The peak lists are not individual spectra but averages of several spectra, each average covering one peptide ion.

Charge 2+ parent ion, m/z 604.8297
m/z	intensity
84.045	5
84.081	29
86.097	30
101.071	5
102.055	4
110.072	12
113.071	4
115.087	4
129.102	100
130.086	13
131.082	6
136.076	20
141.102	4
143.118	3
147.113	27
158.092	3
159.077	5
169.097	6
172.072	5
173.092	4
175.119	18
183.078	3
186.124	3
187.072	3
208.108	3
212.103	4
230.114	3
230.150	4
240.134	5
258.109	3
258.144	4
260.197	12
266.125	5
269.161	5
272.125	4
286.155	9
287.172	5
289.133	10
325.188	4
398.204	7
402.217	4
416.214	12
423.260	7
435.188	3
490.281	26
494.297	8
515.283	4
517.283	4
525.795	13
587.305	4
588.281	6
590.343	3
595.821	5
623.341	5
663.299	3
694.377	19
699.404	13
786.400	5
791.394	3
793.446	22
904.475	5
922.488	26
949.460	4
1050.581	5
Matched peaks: 147.11 is y1 +K, 260.20 is y2 +L, 423.26 is y3 +Y, 494.30 is y4 +A, 623.34 is y5 +E, 694.38 is y6 +A, 793.45 is y7 +V, 922.49 is y8 +E, 1050.58 is y9 +K, 525.80 is y9^2, 159.08 is b2 +GT, 287.17 is b3 +K, 416.21 is b4 +E, 515.28 is b5 +V, 258.14 is b5^2, 786.40 is b8 +AEA, 949.46 is b9 +Y, 129.10 is y1-H2O, 130.09 is y1-NH3, 904.48 is y8-H2O, 517.28 is y9-NH3^2, 269.16 is b3-H2O, 398.20 is b4-H2O, 131.08 is a2, 595.82 is p-H2O^2, 230.15 is internal TK, 272.13 is internal AEA, 435.19 is internal AEAY, 84.05 is imm E-H2O, 84.08 is imm K-NH3, 86.10 is imm L/I, 102.06 is imm E, 136.08 is imm Y
Assignment: GTKEVAEAYLK
How sure: 0.99
Mods: none
Calculated mass: 1207.6449 Da
Matched intensity: 70%
Order not fixed by the main ion series: G1-T2

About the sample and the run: The sample was taken from Escherichia coli. Precursors were fragmented using HCD.